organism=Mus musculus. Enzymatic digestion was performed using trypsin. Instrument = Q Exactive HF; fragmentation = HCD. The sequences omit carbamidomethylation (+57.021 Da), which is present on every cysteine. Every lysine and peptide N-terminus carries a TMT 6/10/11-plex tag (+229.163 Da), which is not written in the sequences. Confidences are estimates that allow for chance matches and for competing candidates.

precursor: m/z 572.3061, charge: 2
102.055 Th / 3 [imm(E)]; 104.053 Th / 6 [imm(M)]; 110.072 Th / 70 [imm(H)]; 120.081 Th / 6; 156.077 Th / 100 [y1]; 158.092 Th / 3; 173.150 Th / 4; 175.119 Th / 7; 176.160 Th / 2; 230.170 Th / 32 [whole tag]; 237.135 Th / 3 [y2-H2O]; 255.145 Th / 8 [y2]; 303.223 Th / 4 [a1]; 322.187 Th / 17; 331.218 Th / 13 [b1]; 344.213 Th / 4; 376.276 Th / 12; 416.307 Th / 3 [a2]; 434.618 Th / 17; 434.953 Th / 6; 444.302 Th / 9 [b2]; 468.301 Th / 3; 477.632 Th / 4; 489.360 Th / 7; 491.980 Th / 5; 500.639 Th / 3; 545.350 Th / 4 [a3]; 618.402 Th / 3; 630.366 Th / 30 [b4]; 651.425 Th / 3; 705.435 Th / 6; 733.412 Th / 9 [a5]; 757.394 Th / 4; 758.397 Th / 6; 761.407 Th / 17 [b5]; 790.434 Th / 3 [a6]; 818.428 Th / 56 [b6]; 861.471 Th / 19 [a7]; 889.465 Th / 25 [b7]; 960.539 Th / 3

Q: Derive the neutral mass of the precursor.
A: From (m/z − 1.00728) × 2 we get 1142.598 Da.

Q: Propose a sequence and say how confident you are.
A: TLEGMGAVH (prob. 0.99)

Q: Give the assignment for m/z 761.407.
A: The annotation at m/z 761.407 is b5, which stands for the first 5 residues (TLEGM), charge 1+.

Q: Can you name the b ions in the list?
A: b1, b2, b4, b5, b6 and b7.

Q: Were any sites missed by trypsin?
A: Count: 0.